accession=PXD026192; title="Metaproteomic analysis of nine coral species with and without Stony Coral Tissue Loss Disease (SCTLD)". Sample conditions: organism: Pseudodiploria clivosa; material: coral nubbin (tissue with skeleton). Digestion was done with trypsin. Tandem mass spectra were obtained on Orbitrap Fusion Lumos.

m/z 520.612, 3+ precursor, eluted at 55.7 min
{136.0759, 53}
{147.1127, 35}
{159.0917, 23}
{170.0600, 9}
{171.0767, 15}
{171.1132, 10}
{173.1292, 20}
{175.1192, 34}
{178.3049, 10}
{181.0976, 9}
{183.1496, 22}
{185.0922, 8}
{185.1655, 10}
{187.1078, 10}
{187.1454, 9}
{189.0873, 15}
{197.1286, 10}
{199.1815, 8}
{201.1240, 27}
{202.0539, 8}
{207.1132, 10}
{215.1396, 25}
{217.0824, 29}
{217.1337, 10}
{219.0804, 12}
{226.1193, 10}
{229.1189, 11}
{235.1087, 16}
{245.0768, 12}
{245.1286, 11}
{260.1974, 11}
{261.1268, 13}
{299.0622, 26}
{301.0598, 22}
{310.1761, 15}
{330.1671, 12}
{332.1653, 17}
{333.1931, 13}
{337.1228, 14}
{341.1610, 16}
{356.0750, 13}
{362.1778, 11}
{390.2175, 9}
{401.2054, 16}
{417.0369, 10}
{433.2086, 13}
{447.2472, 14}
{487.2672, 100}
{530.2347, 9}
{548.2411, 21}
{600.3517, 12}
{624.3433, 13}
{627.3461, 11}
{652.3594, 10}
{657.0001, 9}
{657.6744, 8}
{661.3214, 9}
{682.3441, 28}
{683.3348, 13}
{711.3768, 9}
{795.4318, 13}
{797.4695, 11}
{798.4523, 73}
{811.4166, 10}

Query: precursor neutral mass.
The m/z less the proton mass (1.00728), all multiplied by 3, is 1558.814 Da.

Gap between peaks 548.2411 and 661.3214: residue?
gap=113.0803; residue=leucine or isoleucine (L/I); residue mass=113.0841

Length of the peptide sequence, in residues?
14 amino acid residues.

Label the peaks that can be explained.
487.2672,y(4)
798.4523,y(7)
147.1127,y(1)
217.0824,b(2)
159.0917,W immonium
548.2411,b(5)
332.1653,LAM(ox) internal
341.1610,PGW internal
401.2054,b(4)
189.0873,a(2)
333.1931,y(2)
795.4318,b(8)-CH4SO
600.3517,y(5)
330.1671,b(3)
362.1778,M(ox)IT internal
661.3214,b(6)
390.2175,y(3)
530.2347,b(5)-H2O

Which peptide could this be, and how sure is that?
TN(deam)LAM(ox)ITPTIPGWK, probability 98%

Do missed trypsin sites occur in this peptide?
Missed sites: 0.

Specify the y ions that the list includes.
y1, y2, y3, y4, y5 and y7.

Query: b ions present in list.
b2, b3, b4, b5 and b6.